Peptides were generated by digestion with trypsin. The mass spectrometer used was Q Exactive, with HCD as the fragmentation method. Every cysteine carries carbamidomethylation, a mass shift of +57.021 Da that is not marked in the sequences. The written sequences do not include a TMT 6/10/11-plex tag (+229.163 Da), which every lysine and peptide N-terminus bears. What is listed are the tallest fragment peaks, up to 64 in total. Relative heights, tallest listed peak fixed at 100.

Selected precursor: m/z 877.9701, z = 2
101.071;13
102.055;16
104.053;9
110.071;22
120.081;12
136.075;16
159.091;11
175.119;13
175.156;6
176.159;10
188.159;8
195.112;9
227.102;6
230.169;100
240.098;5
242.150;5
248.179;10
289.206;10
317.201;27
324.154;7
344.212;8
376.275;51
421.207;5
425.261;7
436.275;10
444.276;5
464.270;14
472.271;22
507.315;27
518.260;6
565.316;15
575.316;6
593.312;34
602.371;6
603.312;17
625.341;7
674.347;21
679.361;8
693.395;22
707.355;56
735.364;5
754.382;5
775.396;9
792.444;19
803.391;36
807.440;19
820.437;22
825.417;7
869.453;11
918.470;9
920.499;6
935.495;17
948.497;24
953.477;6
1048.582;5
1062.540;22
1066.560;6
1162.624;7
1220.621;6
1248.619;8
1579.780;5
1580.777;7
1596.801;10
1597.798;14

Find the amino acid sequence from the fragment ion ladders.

Precursor m/z = 877.9701, charge = 2+, neutral mass = 1753.926 Da.

y ladder as read from the C-terminus, with water plus a proton (19.018) as the base:
y1 376.275: +357.257 = K(+229.16)
y2 507.315: +131.040 = M
y3 693.395: +186.080 = W
y4 807.440: +114.045 = N
y5 935.495: +128.055 = Q
y6 1048.582: +113.087 = L/I
y7 1162.624: +114.042 = N
Step from the final y ion to the whole peptide (MH+): 592.31 = a gap, not read here

The b series goes from the N-terminus, and its starting value is a proton (1.007):
b1 317.201: +316.194 = S with the terminal +229.16
b2 464.270: +147.069 = F
b3 593.312: +129.042 = E
b4 707.355: +114.043 = N
b5 820.437: +113.082 = L/I
b6 948.497: +128.060 = Q
b7 1062.540: +114.043 = N
b8 1248.619: +186.079 = W
Beyond the last b ion, up to the whole peptide (MH+, less water): 488.30 = a gap consistent with K(+229.16) + M

The spectrum is assigned to SFENIQNWMK, calculated mass 1753.923 Da. The steps do not tell L from I, so the letters chosen there are not shown by the ladders.

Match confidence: 99%
Fragment annotation: 376.275 y1, 507.315 y2, 693.395 y3, 807.440 y4, 935.495 y5, 1048.582 y6, 1162.624 y7, 317.201 b1, 464.270 b2, 593.312 b3, 707.355 b4, 820.437 b5, 948.497 b6, 1062.540 b7, 1248.619 b8, 918.470 y5-NH3, 289.206 a1, 436.275 a2, 565.316 a3, 679.361 a4, 792.444 a5, 920.499 a6, 1220.621 a8, 869.453 precursor-NH3++, 242.150 IQ internal, 101.071 immonium Q, 102.055 immonium E, 104.053 immonium M, 120.081 immonium F, 159.091 immonium W, 230.169 whole tag